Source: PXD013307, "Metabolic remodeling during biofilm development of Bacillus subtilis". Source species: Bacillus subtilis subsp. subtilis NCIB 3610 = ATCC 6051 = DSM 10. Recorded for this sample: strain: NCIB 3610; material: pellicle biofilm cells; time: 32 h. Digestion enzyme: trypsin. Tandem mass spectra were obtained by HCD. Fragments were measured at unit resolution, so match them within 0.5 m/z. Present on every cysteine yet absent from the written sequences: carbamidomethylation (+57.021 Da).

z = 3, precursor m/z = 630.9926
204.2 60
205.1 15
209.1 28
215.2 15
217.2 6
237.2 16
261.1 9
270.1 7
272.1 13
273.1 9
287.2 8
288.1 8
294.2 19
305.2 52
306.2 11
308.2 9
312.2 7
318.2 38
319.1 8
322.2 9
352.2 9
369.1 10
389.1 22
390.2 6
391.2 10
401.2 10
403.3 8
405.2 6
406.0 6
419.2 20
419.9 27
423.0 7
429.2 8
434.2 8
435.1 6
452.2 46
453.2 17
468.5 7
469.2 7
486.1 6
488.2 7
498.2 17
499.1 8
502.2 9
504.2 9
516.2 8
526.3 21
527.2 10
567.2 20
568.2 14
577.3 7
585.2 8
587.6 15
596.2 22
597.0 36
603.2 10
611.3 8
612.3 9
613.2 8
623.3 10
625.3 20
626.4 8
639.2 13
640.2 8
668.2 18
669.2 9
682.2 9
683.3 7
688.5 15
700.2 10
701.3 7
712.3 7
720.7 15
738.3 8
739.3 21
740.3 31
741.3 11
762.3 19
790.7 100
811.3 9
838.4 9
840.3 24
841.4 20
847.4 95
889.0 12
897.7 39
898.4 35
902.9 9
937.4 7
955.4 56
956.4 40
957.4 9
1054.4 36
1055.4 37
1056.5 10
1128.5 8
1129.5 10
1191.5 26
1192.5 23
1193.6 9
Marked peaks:
y(2) +GK: 204.2
y(3) +T: 305.2
y(4) +F: 452.2
y(5) +D: 567.2
y(6) +T: 668.2
y(7) +A: 739.3
y(8) +T: 840.3
y(9) +D: 955.4
y(10) +V: 1054.4
y(11) +H: 1191.5
y(11)^2: 596.2
y(13)^2 +LA: 688.5
y(15)^2 +GF: 790.7
y(17)^2 +TI: 897.7
b(3) +PTI: 312.2
b(4) +G: 369.1
b(5) +F: 516.2
b(8)^2 +LAH: 419.2
b(10)^2 +VD: 526.3
b(11)^2 +T: 577.3
b(12)^2 +A: 612.3
y(3)-18: 287.2
y(3)-17: 288.1
y(4)-18: 434.2
y(9)-18: 937.4
b(5)-18: 498.2
b(6)-18: 611.3
b(12)-18^2: 603.2
a(5): 488.2
y(4) isotope: 453.2
y(6) isotope: 669.2
y(9) isotope: 956.4
y(11) isotope: 1192.5
Sequences that fit:
1. PTIGFLAHVDTATDFTGK	high
Modified residues: none
Elemental formula: C86H131N21O27
Calculated mass: 1889.9523 Da
Precursor mass error: +1.9 ppm
Intensity explained: 46%
Backbone bonds with an ion: 14 of 17
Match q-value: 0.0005
Protein: Peptidase T (pepT, P55179)
Protein positions: 72-89
Organism: Bacillus subtilis
Specificity: one end was not made by the enzyme